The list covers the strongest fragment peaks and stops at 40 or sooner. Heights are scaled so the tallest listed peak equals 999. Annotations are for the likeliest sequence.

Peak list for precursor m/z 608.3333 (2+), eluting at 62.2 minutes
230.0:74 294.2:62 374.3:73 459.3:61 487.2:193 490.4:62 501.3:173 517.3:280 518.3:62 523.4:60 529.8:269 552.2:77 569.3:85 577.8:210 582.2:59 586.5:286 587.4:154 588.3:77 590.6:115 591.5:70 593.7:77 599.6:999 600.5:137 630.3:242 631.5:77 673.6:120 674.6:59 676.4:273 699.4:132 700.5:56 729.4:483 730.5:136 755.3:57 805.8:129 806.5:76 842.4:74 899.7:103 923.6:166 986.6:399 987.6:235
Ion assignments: {"230.0": "b2", "374.3": "b4", "459.3": "a5", "487.2": "b5", "517.3": "y5", "518.3": "y5+i", "529.8": "y11^2", "586.5": "b6", "599.6": "parent-18^2", "630.3": "y6", "631.5": "y6+i", "699.4": "b7", "700.5": "b7+i", "729.4": "y7", "730.5": "y7+i", "842.4": "y8", "899.7": "y9", "986.6": "y10", "987.6": "y10+i"}
Shortlist:
  (cam)-TASGIVLPDSAK: favoured
Observed mass: 1214.652 Da

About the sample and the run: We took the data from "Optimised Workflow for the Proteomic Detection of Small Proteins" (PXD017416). Organism: Bacillus subtilis subsp. subtilis str. 168. Sample details: strain: 168 trp+; material: cells; extract: Lys-C digest; method: LTQ Orbitrap Elite, CID. The fragmentation method was CID. Low-resolution MS/MS; allow 0.5 m/z on fragment masses.